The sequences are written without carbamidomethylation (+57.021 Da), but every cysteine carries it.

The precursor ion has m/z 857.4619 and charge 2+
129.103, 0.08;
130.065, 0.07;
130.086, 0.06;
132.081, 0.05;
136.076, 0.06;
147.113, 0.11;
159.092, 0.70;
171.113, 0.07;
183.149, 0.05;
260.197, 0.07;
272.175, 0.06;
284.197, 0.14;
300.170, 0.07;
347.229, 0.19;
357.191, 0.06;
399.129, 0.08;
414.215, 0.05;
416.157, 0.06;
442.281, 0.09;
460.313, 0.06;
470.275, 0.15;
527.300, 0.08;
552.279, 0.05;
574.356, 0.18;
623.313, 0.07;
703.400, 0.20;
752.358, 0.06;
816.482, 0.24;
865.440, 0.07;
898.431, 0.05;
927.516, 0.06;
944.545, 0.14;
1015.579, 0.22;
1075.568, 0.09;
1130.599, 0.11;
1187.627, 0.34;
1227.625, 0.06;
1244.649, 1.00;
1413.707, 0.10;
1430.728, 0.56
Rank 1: LGIWGGDAQLENLSLK, 0.99
Modified residues: none | Formula: C77H124N20O24 | Error: -0.3 ppm | Matched intensity: 89% | Bonds covered: 14 of 15 | Protein match: Tudor domain-containing protein (NEMVEDRAFT_v1g246510, A7SP53) | Protein positions: 29-44 | Taxon: Nematostella vectensis | Precursor neutral mass: 1712.909 Da
Fragment annotation: 129.103 (y1-H2O), 130.086 (y1-NH3), 147.113 (y1), 159.092 (W immonium), 171.113 (b2), 260.197 (y2), 272.175 (int(IW-CO)), 284.197 (b3), 300.170 (int(IW)), 347.229 (y3), 357.191 (int(GIW)), 414.215 (int(GIWG)), 416.157 (int(WGGD)), 442.281 (a4), 460.313 (y4), 470.275 (b4), 527.300 (b5), 574.356 (y5), 703.400 (y6), 816.482 (y7), 927.516 (y8-NH3), 944.545 (y8), 1015.579 (y9), 1130.599 (y10), 1187.627 (y11), 1227.625 (y12-NH3), 1244.649 (y12), 1413.707 (y13-NH3), 1430.728 (y13)

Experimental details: Taxon: Nematostella vectensis. The protein sample was treated with trypsin for digestion. The instrument used was Q Exactive. Charge deconvolution was applied to those fragments whose charge was readable.